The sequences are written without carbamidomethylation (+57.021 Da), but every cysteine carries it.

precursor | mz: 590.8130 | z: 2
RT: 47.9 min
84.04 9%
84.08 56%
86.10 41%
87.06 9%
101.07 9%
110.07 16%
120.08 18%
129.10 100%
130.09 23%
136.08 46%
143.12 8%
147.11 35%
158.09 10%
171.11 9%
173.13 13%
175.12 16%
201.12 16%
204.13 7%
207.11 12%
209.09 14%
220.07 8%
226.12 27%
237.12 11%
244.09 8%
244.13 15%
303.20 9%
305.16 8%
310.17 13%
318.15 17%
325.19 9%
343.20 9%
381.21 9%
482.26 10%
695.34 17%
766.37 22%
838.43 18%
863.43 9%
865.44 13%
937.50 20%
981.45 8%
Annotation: y1 = 147.11 | y2 = 310.17 | y3 = 381.21 | y4 = 482.26 | y7 = 838.43 | y8 = 937.50 | b2 = 244.13 | b3 = 343.20 | y1-H2O = 129.10 | y1-NH3 = 130.09 | b2-H2O = 226.12 | b3-H2O = 325.19 | imm(Q-NH3) = 84.04 | imm(K-NH3) = 84.08 | imm(L/I) = 86.10 | imm(Q) = 101.07 | imm(Y) = 136.08
Candidates, best first:
* DKVDQLTAYK - 99%
Monoisotopic mass: 1179.6136 Da
Mass error: -1.8 ppm
Protein match: WH1 domain-containing protein (MEDL_30877, A0A8S3SFY1)
Residues: 184-193
Residues whose order the peaks leave open: D1-K2, D4-L6

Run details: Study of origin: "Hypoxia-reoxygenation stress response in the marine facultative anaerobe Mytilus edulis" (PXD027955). The sample was obtained from Mytilus edulis. Sample details: material: digestive gland mitochondria; extract: phosphoprotein enrichment; treatment: hypoxia-reoxygenation (10 min anoxia, 15 min reoxygenation). Digest: trypsin. Acquired on Q Exactive.